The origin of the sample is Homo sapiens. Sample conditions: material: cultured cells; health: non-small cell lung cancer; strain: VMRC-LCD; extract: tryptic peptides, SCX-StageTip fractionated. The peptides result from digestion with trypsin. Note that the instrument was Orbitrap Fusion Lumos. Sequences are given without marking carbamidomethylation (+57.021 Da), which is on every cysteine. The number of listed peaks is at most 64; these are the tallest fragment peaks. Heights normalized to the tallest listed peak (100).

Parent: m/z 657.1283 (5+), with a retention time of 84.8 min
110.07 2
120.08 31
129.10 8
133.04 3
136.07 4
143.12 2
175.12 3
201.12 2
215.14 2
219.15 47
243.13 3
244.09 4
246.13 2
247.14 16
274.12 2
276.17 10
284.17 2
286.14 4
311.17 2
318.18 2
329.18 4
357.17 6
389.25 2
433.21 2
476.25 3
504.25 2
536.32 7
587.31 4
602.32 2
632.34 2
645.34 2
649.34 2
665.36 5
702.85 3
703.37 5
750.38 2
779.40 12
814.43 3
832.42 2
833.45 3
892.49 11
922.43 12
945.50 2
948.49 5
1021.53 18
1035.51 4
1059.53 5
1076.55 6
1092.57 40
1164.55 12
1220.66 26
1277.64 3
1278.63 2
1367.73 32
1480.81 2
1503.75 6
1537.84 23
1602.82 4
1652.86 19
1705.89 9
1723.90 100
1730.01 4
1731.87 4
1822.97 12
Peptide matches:
1. SLRTEYGDLELCIEVVDNVQDAIDHIHK, probability 90%
Chemical formula: C141H225N39O49S
Calculated monoisotopic mass: 3280.6034 Da
Mass error: +0.5 ppm
Intensity explained: 17%
Bonds covered: 17 of 27
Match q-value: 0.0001
Organism: Homo sapiens
Observed mass: 3280.605 Da
Annotated peaks: imm. H (110.07); y1-H2O (129.10); imm. C(cam) (133.04); imm. Y (136.07); b2 (201.12); y2 (284.17); b5 (587.31); y11 2+ (645.34); y5 (649.34); y12 2+ (702.85); b6 (750.38); y7 (833.45); b8 (922.43); y8 (948.49); b9 (1035.51); y18 2+ (1059.53); y9 (1076.55); b10 (1164.55); b11 (1277.64); y13 (1503.75); y14 (1602.82); y15 (1731.87)